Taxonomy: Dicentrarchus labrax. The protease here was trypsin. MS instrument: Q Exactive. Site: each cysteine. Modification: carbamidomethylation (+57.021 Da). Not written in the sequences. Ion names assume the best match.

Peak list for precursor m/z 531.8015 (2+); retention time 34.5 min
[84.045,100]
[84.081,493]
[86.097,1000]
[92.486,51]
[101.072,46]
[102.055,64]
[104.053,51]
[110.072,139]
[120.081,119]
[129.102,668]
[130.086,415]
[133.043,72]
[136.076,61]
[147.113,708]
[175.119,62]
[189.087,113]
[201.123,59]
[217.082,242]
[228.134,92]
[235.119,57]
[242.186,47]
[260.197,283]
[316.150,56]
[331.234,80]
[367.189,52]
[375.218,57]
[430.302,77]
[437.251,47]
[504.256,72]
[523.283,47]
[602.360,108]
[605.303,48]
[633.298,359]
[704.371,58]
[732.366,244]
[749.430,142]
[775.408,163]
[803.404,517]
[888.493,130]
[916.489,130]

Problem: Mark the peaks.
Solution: 147.113 y1 +K | 260.197 y2 +L | 331.234 y3 +A | 430.302 y4 +V | 504.256 b4 | 633.298 b5 +E | 732.366 b6 +V | 803.404 b7 +A | 916.489 b8 +L | 129.102 y1-H2O | 130.086 y1-NH3 | 242.186 y2-H2O | 605.303 a5 | 704.371 a6 | 775.408 a7 | 888.493 a8 | 523.283 precursor-NH3++ | 84.045 imm(E-H2O) | 84.081 imm(K-NH3) | 86.097 imm(L/I) | 102.055 imm(E) | 120.081 imm(F)

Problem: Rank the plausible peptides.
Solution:
1. RFAEEVALK (prob. 0.99)

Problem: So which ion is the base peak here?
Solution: The identity of the m/z 86.097 peak is imm(L/I): the immonium ion of leucine or isoleucine.